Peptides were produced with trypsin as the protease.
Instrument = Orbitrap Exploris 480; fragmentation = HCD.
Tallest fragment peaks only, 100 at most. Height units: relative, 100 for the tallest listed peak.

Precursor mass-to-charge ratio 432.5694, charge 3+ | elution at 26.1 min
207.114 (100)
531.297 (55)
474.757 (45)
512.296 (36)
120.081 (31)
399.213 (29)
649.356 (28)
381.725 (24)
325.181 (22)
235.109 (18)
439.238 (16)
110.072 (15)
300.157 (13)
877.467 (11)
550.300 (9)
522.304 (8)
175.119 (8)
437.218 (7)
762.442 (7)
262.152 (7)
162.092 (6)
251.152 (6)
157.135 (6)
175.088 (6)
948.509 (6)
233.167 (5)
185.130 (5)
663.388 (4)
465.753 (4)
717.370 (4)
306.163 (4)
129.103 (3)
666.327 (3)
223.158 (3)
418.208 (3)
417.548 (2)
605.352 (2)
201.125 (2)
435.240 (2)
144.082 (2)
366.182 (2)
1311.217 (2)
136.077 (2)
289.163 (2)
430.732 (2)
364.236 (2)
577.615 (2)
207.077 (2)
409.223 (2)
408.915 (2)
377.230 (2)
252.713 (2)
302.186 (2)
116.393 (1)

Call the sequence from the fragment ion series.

The precursor has m/z 432.5694 and charge 3+, which gives a neutral mass of 1294.686 Da.

The y-ion series, read from the C-terminus, with a start of 19.018 (water plus a proton):
y1 175.119: +156.101 = R
y2 262.152: +87.033 = S
y3 399.213: +137.061 = H
y4 512.296: +113.083 = L/I
y5 649.356: +137.060 = H
y6 762.442: +113.086 = L/I
y7 877.467: +115.025 = D
y8 948.509: +71.042 = A
How far from the last y ion to MH+? 347.18 = a gap, left open

That gives (347.18 Da)ADLHLHSR; these steps do not settle the rest. I and L are not distinguished.

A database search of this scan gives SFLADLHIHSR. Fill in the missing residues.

SFL accounts for the 347.18 gap (calc. 347.185).
Its calculated mass is 1294.678 Da, and the precursor gives 1294.686.

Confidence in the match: 0.99
Explained peaks: imm. H = 110.072 | imm. F = 120.081 | int. LA-CO = 157.135 | y1 = 175.119 | int. LA = 185.130 | a2 = 207.114 | int. LH-CO = 223.158 | b2 = 235.109 | int. LH = 251.152 | y2 = 262.152 | int. LAD = 300.157 | y5++ = 325.181 | int. LHI = 364.236 | int. DLH = 366.182 | y6++ = 381.725 | y3 = 399.213 | int. ADLH = 437.218 | y7++ = 439.238 | y8-H2O++ = 465.753 | y8++ = 474.757 | y4 = 512.296 | y9++ = 531.297 | y5 = 649.356 | y6 = 762.442 | y7 = 877.467 | y8 = 948.509